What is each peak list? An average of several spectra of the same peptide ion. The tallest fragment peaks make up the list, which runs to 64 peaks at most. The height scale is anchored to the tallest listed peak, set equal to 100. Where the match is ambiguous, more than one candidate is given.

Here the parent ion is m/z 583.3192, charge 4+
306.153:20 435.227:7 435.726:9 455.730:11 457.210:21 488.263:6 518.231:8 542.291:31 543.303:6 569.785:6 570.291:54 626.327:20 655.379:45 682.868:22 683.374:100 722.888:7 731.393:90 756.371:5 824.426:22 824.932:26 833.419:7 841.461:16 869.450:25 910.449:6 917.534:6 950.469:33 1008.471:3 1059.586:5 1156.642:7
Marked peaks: 306.153 -> y2 +MR, 518.231 -> y4 +PD, 910.449 -> y7 +HVR, 455.730 -> y7^2+, 569.785 -> y9^2+ +LD, 626.327 -> y10^2+ +L, 682.868 -> y11^2+ +L, 731.393 -> y12^2+ +P, 824.426 -> y13^2+ +W, 457.210 -> b4, 570.291 -> b5 +L, 683.374 -> b6 +I, 869.450 -> b7 +W, 435.227 -> b7^2+, 756.371 -> y6-17, 542.291 -> a5, 655.379 -> a6, 841.461 -> a7, 543.303 -> a5 13C, 824.932 -> y13^2+ 13C
Sequence: REGNLIWPLLLDHVRPDMR [almost certain]
Formula: C104H168N32O27S; Intensity explained: 87%; Bonds covered: 10 of 18; Protein: NADP-dependent glyceraldehyde-3-phosphate dehydrogenase (GPN1, Q43272); Protein's organism: Zea mays; Order not fixed by the main ion series: R1-N4, L11-D12, H13-R15, P16-D17, M18-R19

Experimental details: Organism of origin: Zea mays. Ion dissociation was performed by CID.